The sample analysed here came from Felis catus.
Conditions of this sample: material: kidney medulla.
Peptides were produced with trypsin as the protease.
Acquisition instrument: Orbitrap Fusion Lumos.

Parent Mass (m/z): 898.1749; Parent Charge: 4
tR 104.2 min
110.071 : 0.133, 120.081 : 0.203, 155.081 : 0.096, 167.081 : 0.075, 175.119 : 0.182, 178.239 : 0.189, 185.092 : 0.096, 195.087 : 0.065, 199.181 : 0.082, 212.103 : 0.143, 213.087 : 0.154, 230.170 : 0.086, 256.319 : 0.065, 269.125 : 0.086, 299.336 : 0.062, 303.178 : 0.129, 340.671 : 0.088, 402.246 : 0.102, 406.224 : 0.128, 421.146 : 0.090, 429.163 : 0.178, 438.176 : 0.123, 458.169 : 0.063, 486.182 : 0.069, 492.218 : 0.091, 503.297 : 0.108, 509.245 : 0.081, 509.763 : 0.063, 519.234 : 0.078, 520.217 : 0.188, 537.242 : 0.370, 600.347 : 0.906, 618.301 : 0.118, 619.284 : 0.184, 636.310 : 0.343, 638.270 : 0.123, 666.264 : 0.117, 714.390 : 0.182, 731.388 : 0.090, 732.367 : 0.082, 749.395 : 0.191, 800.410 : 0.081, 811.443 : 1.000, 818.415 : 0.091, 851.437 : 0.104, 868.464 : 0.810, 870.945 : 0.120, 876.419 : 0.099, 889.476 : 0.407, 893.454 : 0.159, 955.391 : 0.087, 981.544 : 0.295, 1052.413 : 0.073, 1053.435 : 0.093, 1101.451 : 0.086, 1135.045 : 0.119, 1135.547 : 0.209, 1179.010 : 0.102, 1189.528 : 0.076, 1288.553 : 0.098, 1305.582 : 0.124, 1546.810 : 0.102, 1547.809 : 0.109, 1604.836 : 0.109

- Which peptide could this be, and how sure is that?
  QDHGVVISGPSEDPDMAGGHGPYSFALGPNPTVQR
Probability correct: 0.99

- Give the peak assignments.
  811.44 [y7], 600.35 [y5], 868.46 [y8], 537.24 [b5], 636.31 [b6], 981.54 [y9], 1135.55 [y22 2+ isotope], 120.08 [imm(F)], 749.40 [b7], 520.22 [b5-NH3], 619.28 [b6-NH3], 175.12 [y1], 714.39 [y6], 429.16 [int(PSED)], 893.45 [b9], 213.09 [int(DP)], 212.10 [int(PN)], 110.07 [imm(H)], 303.18 [y2], 406.22 [y7 2+], 438.18 [b4], 870.95 [y16 2+], 1135.05 [y22 2+], 618.30 [b6-H2O], 1547.81 [y14 isotope], 503.30 [y4], 851.44 [y8-NH3], 1546.81 [y14], 402.25 [y3], 876.42 [b9-NH3], 185.09 [int(PS)], 155.08 [int(GP)], 818.42 [b8-H2O], 421.15 [b4-NH3], 731.39 [b7-H2O], 269.13 [b5 2+], 732.37 [b7-NH3], 509.25 [a5], 519.23 [b5-H2O], 167.08 [int(PS-H2O)], 195.09 [int(HG)]

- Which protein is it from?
  Cadherin domain-containing protein (CDH16, A0ABI7W4K3), residues 680 to 714.

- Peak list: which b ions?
  b4, b5, b6, b7 and b9.